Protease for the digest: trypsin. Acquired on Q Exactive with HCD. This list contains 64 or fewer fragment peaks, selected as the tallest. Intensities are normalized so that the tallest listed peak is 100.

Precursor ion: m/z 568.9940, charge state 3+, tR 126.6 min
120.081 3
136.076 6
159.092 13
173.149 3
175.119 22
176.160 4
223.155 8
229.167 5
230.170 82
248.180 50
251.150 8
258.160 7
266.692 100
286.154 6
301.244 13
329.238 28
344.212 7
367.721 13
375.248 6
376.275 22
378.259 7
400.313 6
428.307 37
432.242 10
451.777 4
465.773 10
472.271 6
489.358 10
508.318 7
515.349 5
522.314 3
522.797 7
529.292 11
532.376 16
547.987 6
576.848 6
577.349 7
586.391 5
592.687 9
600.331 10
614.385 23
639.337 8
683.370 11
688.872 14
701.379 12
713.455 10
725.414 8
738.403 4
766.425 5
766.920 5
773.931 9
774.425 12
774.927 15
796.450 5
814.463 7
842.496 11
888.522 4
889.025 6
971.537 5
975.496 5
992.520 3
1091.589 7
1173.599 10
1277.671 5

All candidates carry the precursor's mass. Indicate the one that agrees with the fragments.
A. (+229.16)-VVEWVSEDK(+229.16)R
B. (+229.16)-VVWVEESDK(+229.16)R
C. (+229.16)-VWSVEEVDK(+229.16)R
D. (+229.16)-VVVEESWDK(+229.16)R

The answer is B.

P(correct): 99%
Identified fragments: 159.092 = imm. W, 175.119 = y1, 230.170 = whole tag, 258.160 = int VW-CO, 266.692 = y2^2, 286.154 = int VW, 301.244 = a1, 329.238 = b1, 367.721 = y4^2, 400.313 = a2, 428.307 = b2, 432.242 = y5^2, 515.349 = y2-NH3, 532.376 = y2, 586.391 = a3, 614.385 = b3, 639.337 = y8^2, 688.872 = y9^2, 713.455 = b4, 842.496 = b5, 971.537 = b6, 975.496 = y6-NH3, 992.520 = y6, 1091.589 = y7, 1173.599 = b8, 1277.671 = y8